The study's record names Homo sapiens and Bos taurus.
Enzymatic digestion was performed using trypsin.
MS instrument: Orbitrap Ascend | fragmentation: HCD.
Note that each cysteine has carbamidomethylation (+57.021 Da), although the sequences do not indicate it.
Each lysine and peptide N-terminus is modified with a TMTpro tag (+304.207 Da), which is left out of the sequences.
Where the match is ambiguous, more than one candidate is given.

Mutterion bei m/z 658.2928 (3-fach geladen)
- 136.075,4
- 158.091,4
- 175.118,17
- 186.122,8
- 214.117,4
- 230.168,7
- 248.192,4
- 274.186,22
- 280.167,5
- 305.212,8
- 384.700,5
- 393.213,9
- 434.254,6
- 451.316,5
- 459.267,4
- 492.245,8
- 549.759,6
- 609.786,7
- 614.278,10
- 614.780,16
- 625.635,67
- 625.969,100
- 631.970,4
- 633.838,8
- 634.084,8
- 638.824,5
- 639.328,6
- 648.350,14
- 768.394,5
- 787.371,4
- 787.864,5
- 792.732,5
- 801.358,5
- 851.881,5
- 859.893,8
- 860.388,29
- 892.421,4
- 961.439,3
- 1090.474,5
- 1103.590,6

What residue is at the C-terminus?
R, arginine.

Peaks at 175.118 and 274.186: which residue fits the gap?
Subtraction gives 99.068, which matches the residue mass of valine (V) (99.068).

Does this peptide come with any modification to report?
Yes, this peptide carries phosphorylation on S6.

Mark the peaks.
y1-17 at 158.091; y1 at 175.118; y2 at 274.186; y4(2+) at 280.167; whole tag at 305.212; y6-17(2+) at 384.700; y6(2+) at 393.213; b1 at 434.254; y8-98(2+) at 492.245; y9-98(2+) at 549.759; y10-98(2+) at 614.278; y10-98(2+) iso1 at 614.780; precursor-98(3+) at 625.635; precursor-98(3+) iso1 at 625.969; b3 at 648.350; y6-17 at 768.394; b11-98(2+) at 801.358; b5 at 892.421; b6-98 at 961.439; b7-98 at 1090.474

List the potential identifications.
EVDEDS[Phospho]EPEREVR (near certain, 99%)

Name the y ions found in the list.
y1, y2, y4 and y6.

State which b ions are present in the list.
b1, b3 and b5.

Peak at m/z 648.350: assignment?
The annotation at m/z 648.350 is b3, which stands for the first 3 residues (EVD), charge 1+.